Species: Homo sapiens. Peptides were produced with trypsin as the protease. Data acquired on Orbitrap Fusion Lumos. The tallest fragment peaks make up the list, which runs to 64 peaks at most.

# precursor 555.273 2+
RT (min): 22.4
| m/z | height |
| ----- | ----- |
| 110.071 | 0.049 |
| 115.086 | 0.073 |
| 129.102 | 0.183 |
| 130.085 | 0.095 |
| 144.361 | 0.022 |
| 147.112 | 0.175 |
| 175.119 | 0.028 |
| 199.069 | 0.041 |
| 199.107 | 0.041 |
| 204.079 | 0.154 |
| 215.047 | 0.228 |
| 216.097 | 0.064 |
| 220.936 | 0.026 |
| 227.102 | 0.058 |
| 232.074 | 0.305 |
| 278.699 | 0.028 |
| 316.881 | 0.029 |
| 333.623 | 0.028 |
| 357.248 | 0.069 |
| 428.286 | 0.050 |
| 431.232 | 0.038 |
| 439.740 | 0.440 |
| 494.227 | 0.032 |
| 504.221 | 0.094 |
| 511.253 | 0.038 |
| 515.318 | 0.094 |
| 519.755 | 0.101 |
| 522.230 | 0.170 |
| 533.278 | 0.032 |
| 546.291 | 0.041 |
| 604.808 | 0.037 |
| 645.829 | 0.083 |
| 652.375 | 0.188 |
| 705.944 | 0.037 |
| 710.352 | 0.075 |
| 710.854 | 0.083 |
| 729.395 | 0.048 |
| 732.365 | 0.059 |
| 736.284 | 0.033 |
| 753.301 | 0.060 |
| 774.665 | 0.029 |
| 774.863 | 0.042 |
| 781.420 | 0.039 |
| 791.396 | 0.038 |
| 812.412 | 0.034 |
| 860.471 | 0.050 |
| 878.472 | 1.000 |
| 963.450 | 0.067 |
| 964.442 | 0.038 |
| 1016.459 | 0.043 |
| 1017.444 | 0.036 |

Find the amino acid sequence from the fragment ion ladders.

The precursor ion (m/z 555.273, charge 2+) has a neutral mass of 1108.531 Da.

In the y series, reading runs from the C-terminus and begins at water plus a proton (19.018):
y1 147.112: +128.094 = K
y3 357.248: +210.136 = perhaps L/I + P (order unknown)
y4 428.286: +71.038 = A
y5 515.318: +87.032 = S
y6 652.375: +137.057 = H
y7 781.420: +129.045 = E
y8 878.472: +97.052 = P
Delta mass, final y ion to intact peptide (MH+): 231.07 = perhaps A + C(+57.02) (order unknown)

b ladder, read from the N-terminal end, beginning with a proton (1.007):
b2 232.074: +231.067 = perhaps A + C(+57.02) (order unknown)
b 753.301: +521.227 = a stretch that the mass alone does not identify
Taking water and the last b ion from MH+ leaves 338.23 = a stretch that the mass alone does not identify

That gives <gap 231.067>PEHSA<gap 210.136>K; these steps do not settle the rest.

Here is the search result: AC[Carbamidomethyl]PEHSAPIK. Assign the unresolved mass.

AC[Carbamidomethyl] accounts for the 231.067 gap (calc. 231.068).
PI accounts for the 210.136 gap (calc. 210.137).
Its calculated mass is 1108.534 Da, and the precursor gives 1108.531.

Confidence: 0.99
Annotation:
* 110.071 = imm(H)
* 129.102 = y1-H2O
* 130.085 = y1-NH3
* 147.112 = y1
* 199.107 = internal-PE-CO
* 204.079 = a2
* 227.102 = internal-PE
* 232.074 = b2
* 357.248 = y3
* 428.286 = y4
* 431.232 = y8-NH3 2+
* 439.740 = y8 2+
* 515.318 = y5
* 519.755 = y9 2+
* 522.230 = internal-PEHSA
* 652.375 = y6
* 753.301 = b7
* 781.420 = y7
* 860.471 = y8-H2O
* 878.472 = y8